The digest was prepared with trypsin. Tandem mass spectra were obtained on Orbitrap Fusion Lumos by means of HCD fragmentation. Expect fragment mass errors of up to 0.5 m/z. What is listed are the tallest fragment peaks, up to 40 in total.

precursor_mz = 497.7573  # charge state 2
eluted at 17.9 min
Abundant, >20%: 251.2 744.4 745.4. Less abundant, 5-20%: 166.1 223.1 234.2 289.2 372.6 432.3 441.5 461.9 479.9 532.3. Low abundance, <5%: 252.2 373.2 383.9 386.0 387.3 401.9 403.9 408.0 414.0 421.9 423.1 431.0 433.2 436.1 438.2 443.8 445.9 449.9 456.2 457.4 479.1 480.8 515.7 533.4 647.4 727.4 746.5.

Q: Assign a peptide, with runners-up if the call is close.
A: IHPDKDNR (99%)

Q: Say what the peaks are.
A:
mz,ion
744.4,y6
745.4,y6 13C
251.2,b2
441.5,y7²⁺
289.2,y2
234.2,b2-NH3
532.3,y4
223.1,a2
727.4,y6-NH3
533.4,y4 13C
647.4,y5

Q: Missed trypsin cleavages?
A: 1 missed: after K5.

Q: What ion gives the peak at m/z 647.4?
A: The ion y5 gives the peak at m/z 647.4; it corresponds to the last 5 residues (DKDNR), charge 1+.

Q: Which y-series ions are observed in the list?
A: y2, y4, y5, y6 and y7.